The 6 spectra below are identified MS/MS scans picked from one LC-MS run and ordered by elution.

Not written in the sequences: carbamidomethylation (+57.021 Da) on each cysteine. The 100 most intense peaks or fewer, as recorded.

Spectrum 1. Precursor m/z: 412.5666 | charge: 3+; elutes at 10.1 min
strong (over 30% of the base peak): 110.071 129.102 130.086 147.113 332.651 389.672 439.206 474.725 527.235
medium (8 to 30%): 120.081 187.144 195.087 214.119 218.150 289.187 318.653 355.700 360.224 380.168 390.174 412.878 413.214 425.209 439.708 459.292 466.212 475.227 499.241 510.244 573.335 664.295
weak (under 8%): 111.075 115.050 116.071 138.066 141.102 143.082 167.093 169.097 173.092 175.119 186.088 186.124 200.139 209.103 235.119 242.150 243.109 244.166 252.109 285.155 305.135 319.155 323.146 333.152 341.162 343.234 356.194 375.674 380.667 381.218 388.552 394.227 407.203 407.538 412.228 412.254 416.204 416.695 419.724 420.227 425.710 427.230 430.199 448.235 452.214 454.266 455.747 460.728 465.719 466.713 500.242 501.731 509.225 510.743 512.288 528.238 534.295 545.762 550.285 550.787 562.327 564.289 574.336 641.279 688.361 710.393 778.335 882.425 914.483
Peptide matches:
1. HPAIGSAK[GG]AAAK (0.90)
Chemical formula: C53H90N18O16; Observed mass: 1234.678 Da
Labelled peaks:
110.071 → imm. H
129.102 → y1-H2O
130.086 → y1-NH3
147.113 → y1
218.150 → y2
360.224 → y4
289.187 → y3
214.119 → internal AAA
200.139 → y2-H2O
242.150 → internal AIG
111.075 → imm. H 13C
235.119 → b2

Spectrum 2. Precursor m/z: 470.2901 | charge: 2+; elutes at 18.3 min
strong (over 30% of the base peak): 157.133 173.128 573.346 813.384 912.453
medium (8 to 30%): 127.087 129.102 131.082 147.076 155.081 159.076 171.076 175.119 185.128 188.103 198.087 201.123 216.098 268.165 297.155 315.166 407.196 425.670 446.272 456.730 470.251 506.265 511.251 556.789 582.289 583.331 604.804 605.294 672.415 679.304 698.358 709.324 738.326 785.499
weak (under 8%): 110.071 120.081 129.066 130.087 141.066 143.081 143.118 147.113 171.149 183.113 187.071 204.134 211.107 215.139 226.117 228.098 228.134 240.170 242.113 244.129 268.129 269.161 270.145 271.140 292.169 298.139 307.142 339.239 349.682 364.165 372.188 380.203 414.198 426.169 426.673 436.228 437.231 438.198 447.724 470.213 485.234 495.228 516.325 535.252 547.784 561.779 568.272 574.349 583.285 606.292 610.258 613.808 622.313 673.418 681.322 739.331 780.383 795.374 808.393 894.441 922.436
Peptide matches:
1. GPIVGVK[GG]R (0.90)
Chemical formula: C41H74N14O11; Observed mass: 938.566 Da
Labelled peaks:
573.346 → y4
155.081 → b2
672.415 → y5
127.087 → a2
268.165 → b3
175.119 → y1
785.499 → y6
240.170 → a3
574.349 → y4 13C
673.418 → y5 13C
516.325 → y3

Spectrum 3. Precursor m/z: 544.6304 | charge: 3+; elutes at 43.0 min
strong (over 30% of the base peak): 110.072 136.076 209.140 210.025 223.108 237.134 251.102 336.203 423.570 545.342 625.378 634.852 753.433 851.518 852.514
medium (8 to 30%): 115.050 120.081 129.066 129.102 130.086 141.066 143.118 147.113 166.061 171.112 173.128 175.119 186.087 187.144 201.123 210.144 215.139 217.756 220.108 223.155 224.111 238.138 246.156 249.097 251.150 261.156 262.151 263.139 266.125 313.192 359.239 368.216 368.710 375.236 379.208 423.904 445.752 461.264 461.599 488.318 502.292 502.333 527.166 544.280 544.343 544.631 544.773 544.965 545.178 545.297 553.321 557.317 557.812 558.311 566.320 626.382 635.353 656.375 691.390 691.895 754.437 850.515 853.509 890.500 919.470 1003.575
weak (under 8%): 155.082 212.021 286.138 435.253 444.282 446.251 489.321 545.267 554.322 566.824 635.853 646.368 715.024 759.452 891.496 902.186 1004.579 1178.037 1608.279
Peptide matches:
1. SYLHQLHQHILSR (0.99)
Chemical formula: C73H114N24O19; Observed mass: 1630.869 Da
Labelled peaks:
223.108 → a2
753.433 → y6
110.072 → imm. H
634.852 → y10²⁺
423.570 → y10³⁺
251.102 → b2
625.378 → y5
136.076 → imm. Y
635.353 → y10²⁺ 13C
488.318 → y4
754.437 → y6 13C
175.119 → y1
557.812 → y9-NH3²⁺
544.631 → prec³⁺
375.236 → y3
544.965 → prec³⁺ 13C
423.904 → y10³⁺ 13C
379.208 → internal LHQ
691.895 → y11²⁺ 13C
557.317 → y9-H2O²⁺
691.390 → y11²⁺
545.297 → prec³⁺ 13C2
1003.575 → y8
890.500 → y7
461.599 → y11³⁺ 13C
445.752 → y7²⁺
368.710 → y6-NH3²⁺
461.264 → y11³⁺
566.320 → y9²⁺
368.216 → y6-H2O²⁺
313.192 → y5²⁺
626.382 → y5 13C
224.111 → a2 13C
262.151 → y2
558.311 → y9-NH3²⁺ 13C
502.292 → y8²⁺
446.251 → y7²⁺ 13C
566.824 → y9²⁺ 13C
635.853 → y10²⁺ 13C2
891.496 → y7 13C
1004.579 → y8 13C
489.321 → y4 13C

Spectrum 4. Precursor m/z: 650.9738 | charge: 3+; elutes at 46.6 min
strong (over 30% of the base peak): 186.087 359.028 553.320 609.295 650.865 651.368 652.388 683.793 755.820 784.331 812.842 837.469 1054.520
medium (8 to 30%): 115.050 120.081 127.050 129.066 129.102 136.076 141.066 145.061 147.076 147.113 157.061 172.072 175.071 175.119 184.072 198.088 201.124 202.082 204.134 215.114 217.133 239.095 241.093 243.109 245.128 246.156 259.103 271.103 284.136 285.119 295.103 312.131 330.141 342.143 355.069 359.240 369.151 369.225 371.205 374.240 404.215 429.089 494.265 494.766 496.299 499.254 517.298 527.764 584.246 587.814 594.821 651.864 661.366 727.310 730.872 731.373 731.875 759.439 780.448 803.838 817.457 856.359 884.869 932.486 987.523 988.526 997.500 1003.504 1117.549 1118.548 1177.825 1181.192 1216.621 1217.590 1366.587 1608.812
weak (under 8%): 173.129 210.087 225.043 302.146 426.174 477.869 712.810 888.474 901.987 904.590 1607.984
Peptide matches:
1. SSNSDPFVNDEK[GG]IQEK (0.90)
Chemical formula: C81H127N23O33; Observed mass: 1949.900 Da
Labelled peaks:
730.872 → y11²⁺
147.076 → a2
731.373 → y11²⁺ 13C
175.071 → b2
1117.549 → y8
147.113 → y1
129.102 → y1-H2O
120.081 → imm. F
517.298 → y4
1118.548 → y8 13C
404.215 → y3
731.875 → y11²⁺ 13C2
1216.621 → y9
157.061 → b2-H2O
1003.504 → y7
271.103 → b3-H2O
759.439 → y5
888.474 → y6

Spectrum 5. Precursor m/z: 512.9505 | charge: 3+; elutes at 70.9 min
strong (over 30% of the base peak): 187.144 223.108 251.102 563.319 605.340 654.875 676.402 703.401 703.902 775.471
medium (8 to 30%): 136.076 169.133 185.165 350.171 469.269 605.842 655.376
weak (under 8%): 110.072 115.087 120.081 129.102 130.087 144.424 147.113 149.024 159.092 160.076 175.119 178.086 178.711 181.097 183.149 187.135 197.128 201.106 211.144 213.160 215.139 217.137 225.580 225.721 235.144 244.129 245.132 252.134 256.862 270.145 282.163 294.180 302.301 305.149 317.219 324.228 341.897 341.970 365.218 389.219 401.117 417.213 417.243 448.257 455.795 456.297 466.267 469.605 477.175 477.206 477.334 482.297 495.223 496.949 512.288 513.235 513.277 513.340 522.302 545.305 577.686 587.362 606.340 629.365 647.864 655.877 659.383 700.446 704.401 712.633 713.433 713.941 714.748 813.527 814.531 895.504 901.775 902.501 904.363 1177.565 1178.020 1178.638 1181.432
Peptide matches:
1. MPVGTRPYLYLAR (0.95)
Chemical formula: C71H113N19O17S; Observed mass: 1535.830 Da
Labelled peaks:
703.401 → y12²⁺
605.340 → y10²⁺
654.875 → y11²⁺
703.902 → y12²⁺ 13C
605.842 → y10²⁺ 13C
655.376 → y11²⁺ 13C
136.076 → imm. Y
469.269 → y12³⁺
895.504 → y7
175.119 → y1
704.401 → y12²⁺ 13C2
469.605 → y12³⁺ 13C
201.106 → a2
606.340 → y10²⁺ 13C2
655.877 → y11²⁺ 13C2
448.257 → y7²⁺
522.302 → y4
Probable co-eluting peptide: SYVIPTAFK/2 at m/z 513.29, with y1 147.113, b2 251.102, y2 294.180, b3 350.171, y3 365.218, y4 466.267, y5 563.319, y6 676.402, y7 775.471

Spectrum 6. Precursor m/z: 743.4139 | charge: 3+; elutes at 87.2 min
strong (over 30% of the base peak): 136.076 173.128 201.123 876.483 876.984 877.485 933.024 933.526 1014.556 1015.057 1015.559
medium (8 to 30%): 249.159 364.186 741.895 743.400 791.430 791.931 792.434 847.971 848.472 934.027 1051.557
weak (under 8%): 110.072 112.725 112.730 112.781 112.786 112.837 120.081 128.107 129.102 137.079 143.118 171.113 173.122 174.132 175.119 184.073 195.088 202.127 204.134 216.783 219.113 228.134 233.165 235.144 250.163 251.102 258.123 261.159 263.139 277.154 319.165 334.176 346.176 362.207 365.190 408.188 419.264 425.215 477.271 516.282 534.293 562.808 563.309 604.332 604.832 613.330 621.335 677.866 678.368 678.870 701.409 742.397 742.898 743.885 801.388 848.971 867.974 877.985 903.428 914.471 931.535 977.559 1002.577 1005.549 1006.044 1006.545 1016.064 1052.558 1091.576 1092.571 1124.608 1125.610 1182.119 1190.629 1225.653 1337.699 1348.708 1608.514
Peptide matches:
1. TVYIGIVQFRPYGLPVSYR (0.99)
Chemical formula: C107H162N26O26; Observed mass: 2227.220 Da
Labelled peaks:
876.483 → y15²⁺
876.984 → y15²⁺ 13C
1015.057 → y17²⁺ 13C
1014.556 → y17²⁺
173.128 → a2
1015.559 → y17²⁺ 13C2
877.485 → y15²⁺ 13C2
201.123 → b2
933.526 → y16²⁺ 13C
933.024 → y16²⁺
136.076 → imm. Y
249.159 → internal YI-CO
364.186 → b3
934.027 → y16²⁺ 13C2
847.971 → y14²⁺
848.472 → y14²⁺ 13C
1051.557 → y9
175.119 → y1
277.154 → internal YI
677.866 → y11²⁺
334.176 → internal YIG
174.132 → a2 13C
1052.558 → y9 13C
621.335 → y5
678.368 → y11²⁺ 13C
604.332 → y10²⁺
365.190 → b3 13C
202.127 → b2 13C
1016.064 → y17²⁺ 13C3
848.971 → y14²⁺ 13C2
877.985 → y15²⁺ 13C3
250.163 → internal YI-CO 13C
120.081 → imm. F
604.832 → y10²⁺ 13C
228.134 → internal VQ
477.271 → b4
137.079 → imm. Y 13C
516.282 → b5-H2O
251.102 → internal SY
534.293 → b5
1006.044 → y17-H2O²⁺ 13C
678.870 → y11²⁺ 13C2
1190.629 → y10-NH3
263.139 → internal VY
171.113 → internal IG
346.176 → b3-H2O
1005.549 → y17-H2O²⁺
408.188 → y3-NH3
425.215 → y3
235.144 → internal VY-CO
143.118 → internal IG-CO
1337.699 → y11-NH3
1006.545 → y17-H2O²⁺ 13C2
867.974 → y15-NH3²⁺

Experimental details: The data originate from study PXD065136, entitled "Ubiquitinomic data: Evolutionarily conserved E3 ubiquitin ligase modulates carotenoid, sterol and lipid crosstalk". Source species: Phaffia rhodozyma. The study asks how the E3 ubiquitin ligase PTR1 regulates carotenoid, sterol and lipid metabolism in the astaxanthin-producing yeast Xanthophyllomyces dendrorhous. Ubiquitinated peptides from wild-type strain CBS 6938 cells were compared with those from a PTR1-disrupted mutant. Digest: trypsin. Acquisition details: instrument Q Exactive HF-X, fragmentation HCD.